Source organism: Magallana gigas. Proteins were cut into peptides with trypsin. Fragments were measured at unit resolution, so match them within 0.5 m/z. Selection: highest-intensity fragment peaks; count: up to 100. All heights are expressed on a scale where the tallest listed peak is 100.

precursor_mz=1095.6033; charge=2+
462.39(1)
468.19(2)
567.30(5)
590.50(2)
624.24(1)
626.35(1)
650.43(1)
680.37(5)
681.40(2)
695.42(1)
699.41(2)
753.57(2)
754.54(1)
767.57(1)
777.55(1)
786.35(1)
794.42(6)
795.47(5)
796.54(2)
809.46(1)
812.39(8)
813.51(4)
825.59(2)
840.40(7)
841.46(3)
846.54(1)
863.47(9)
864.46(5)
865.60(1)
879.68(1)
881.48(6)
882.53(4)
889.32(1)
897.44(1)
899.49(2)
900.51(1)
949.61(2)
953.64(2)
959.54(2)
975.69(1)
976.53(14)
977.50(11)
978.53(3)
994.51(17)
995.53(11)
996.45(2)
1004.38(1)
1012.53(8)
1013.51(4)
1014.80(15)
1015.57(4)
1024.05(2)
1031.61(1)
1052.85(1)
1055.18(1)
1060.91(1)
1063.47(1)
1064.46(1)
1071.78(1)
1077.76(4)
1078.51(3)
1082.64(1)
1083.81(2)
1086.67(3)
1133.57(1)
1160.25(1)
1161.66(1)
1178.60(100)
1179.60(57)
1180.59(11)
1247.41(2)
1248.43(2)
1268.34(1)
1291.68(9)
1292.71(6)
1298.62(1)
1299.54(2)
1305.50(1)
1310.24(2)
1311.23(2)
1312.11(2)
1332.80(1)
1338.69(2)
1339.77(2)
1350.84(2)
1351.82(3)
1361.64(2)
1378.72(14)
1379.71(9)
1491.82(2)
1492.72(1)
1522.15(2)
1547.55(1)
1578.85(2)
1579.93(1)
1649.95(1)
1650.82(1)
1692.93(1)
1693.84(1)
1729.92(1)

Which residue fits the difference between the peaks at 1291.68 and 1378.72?
The spacing comes out at 87.04. That corresponds to serine (S), residue mass 87.03.

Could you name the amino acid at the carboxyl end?
Lysine (K).

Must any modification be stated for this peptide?
No reportable modification.

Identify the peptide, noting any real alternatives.
#1 VADVLNSLSIPQISYGATTLK: 99%

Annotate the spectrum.
753.57	y7
754.54	y7 13C
794.42	b8-18
812.39	b8
813.51	b8 13C
840.40	y8
841.46	y8 13C
881.48	b9-18
953.64	y9
994.51	b10-18
1012.53	b10
1013.51	b10 13C
1086.67	parent-18^2+
1178.60	y11
1179.60	y11 13C
1291.68	y12
1292.71	y12 13C
1378.72	y13
1379.71	y13 13C
1578.85	y15
1579.93	y15 13C

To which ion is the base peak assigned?
The peak at m/z 1178.60 is y11: the last 11 residues (PQISYGATTLK), charge 1+.

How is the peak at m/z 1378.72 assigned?
The m/z 1378.72 peak is y13, meaning the last 13 residues (SIPQISYGATTLK), charge 1+.